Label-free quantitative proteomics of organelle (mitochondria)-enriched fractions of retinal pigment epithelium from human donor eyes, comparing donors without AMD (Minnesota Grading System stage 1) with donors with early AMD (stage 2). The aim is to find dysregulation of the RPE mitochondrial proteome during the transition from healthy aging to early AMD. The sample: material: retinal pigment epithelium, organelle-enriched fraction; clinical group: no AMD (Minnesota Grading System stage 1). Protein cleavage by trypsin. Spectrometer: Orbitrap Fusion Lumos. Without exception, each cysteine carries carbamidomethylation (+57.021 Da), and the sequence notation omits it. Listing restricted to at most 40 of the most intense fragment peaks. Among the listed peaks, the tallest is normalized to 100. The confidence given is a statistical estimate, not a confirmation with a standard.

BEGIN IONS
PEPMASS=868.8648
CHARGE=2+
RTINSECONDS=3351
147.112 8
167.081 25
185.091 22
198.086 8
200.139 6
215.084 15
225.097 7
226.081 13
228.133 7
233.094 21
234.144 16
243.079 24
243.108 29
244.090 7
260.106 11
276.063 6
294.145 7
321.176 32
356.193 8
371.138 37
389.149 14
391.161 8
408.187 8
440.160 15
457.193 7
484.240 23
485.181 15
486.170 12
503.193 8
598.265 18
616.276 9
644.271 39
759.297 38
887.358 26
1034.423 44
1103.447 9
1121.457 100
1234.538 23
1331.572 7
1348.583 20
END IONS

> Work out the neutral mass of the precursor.
1735.715 Da, where the mass equals 2 times (m/z − 1.00728).

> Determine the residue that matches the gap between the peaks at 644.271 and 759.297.
Gap: 115.026 | Match: aspartate (D) | Residue mass: 115.027

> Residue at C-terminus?
Lysine (K).

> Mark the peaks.
y1 +K (147.112), y2 +S (234.144), y3 +S (321.176), y4 +Y (484.240), y5 +C (644.271), y6 +D (759.297), y7 +Q (887.358), y8 +F (1034.423), y9 +S (1121.457), y10 +L (1234.538), y11 +N (1348.583), b3 +EMQ (389.149), b4 +N (503.193), b5 +L (616.276), y9-18 (1103.447), b2-18 (243.079), b3-18 (371.138), b4-18 (485.181), b4-17 (486.170), b5-18 (598.265), a2 (233.094), internal NL-28 (200.139), internal NL (228.133), internal QN (243.108), internal MQ (260.106), internal DC (276.063), internal QNL (356.193), internal FQD (391.161)

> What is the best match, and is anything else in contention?
EMQNLSFQDCYSSK [99%]